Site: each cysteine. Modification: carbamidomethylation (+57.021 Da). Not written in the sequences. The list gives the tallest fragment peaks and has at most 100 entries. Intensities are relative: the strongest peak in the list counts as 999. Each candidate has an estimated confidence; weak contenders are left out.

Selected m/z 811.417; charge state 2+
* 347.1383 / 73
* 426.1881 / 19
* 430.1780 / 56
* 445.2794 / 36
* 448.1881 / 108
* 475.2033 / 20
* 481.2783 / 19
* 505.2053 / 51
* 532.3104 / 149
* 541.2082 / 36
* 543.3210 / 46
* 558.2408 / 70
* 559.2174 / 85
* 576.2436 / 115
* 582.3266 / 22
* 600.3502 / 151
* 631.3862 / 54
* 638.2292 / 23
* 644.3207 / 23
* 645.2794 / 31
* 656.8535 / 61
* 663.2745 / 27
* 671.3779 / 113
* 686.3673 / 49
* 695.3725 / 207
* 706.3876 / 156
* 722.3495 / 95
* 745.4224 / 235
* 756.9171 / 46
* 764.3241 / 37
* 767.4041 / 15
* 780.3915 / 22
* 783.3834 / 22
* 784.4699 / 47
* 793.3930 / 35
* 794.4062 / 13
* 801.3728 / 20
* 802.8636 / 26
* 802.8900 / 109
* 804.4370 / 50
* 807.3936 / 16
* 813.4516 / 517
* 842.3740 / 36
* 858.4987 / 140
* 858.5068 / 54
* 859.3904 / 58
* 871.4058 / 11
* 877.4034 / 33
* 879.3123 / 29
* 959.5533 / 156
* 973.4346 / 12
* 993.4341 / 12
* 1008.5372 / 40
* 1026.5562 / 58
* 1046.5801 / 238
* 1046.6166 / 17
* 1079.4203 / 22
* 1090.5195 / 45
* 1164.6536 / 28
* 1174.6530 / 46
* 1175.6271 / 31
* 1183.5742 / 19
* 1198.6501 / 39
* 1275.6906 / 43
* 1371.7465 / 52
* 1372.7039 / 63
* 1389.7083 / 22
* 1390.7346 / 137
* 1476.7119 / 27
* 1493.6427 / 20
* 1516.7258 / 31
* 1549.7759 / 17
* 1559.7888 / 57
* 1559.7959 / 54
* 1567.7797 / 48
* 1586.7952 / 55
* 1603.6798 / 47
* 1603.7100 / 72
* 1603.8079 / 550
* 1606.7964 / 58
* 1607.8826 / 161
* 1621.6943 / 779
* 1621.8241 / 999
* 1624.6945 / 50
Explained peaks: y5 445.2794, y6 532.3104, y7 631.3862, y8 745.4224, y9 858.5068, y10 959.5533, y11 1046.5801, y13 1174.6530, y14 1275.6906, y15 1389.7083, y15^2 695.3725, b3 347.1383, b4 448.1881, b5 505.2053, b6 576.2436, b7 663.2745, b8 764.3241, b9 877.4034, b11 1090.5195, y15-H2O 1371.7465, y15-NH3 1372.7039, y15-H2O^2 686.3673, b4-H2O 430.1780, b6-H2O 558.2408, b6-NH3 559.2174, b9-H2O 859.3904, b10-H2O 973.4346, precursor-NH3^2 802.8900, precursor 1621.8241
Possible identities:
1. TMNTGASTINVSGLGAK, probability 99%
Modifications: none | From protein: Tail fiber protein (A0A6M4B7C7) | Precursor neutral mass: 1620.819 Da | Cleavage: one end was not made by the enzyme

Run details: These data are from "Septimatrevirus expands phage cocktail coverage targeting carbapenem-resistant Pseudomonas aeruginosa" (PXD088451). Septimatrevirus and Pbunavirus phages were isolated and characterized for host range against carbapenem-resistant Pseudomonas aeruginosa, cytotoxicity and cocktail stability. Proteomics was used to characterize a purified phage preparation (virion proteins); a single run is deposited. The digest was prepared with trypsin. Instrument = timsTOF HT.